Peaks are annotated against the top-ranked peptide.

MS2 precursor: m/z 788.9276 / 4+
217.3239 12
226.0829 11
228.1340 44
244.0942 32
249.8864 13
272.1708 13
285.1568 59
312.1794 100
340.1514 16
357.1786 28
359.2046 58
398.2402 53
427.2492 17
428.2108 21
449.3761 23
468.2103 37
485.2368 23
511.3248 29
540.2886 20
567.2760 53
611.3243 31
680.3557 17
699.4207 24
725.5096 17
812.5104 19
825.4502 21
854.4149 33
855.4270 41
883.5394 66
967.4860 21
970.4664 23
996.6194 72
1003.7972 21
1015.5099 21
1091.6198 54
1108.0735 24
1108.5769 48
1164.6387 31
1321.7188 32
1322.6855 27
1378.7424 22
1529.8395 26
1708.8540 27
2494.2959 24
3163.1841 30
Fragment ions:
312.1794 y2
285.1568 b3
398.2402 b4
1108.5769 y21^2 M+1
228.1340 b2
854.4149 y7
1321.7188 y12
611.3243 y5
1164.6387 y22^2
511.3248 b5
357.1786 int NEL
1529.8395 y14
1108.0735 y21^2
967.4860 y8
825.4502 b8
540.2886 y4
Peptide: [+57.0215]-IGGILANELSVDEAALHAAVIAINEAIDHR
Reliability: 40%
Observed mass: 3151.681 Da

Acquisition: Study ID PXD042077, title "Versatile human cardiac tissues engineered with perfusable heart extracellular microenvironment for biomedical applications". Source species: Sus scrofa domesticus. Conditions of this sample: material: decellularized heart extracellular matrix hydrogel. Protease for the digest: trypsin. The mass spectrometer used was Q Exactive HF, with HCD as the fragmentation method.